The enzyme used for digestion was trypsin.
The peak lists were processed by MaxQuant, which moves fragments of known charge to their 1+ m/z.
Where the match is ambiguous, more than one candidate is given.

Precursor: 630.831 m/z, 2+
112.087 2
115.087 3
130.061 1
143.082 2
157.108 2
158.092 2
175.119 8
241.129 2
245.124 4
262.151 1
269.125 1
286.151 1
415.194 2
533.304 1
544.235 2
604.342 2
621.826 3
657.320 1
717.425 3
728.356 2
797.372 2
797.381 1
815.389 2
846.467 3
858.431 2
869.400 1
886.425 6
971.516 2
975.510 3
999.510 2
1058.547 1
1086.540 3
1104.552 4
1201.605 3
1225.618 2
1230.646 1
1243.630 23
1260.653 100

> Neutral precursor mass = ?
The calculation (m/z − 1.00728) × 2 returns 1259.647 Da.

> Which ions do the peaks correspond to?
112.09 → imm(R-NH3)
157.11 → y1-H2O
158.09 → y1-NH3
175.12 → y1
245.12 → y2-NH3
262.15 → y2
269.13 → b2-NH3
286.15 → b2
415.19 → b3
533.30 → y5
544.24 → b4
604.34 → y6
621.83 → p-H2O 2+
657.32 → b5
717.43 → y7
728.36 → b6
797.38 → b7-H2O
815.39 → b7
846.47 → y8
858.43 → a8
869.40 → b8-NH3
886.43 → b8
971.52 → a9
975.51 → y9
999.51 → b9
1058.55 → a10
1086.54 → b10
1104.55 → y10
1260.65 → p

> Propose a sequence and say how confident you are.
1. REEELASAISR, probability 99%

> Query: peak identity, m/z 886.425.
The signal at m/z 886.425 corresponds to b8, namely the first 8 residues (REEELASA), charge 1+.

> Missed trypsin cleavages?
Yes; the enzyme missed 1, after R1.

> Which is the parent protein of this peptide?
LOW QUALITY PROTEIN: myosin heavy chain, non-muscle (LOC118264677, A0A9R0E7Q1, Spodoptera frugiperda), residues 1088 to 1098 (shared; other genes: 1).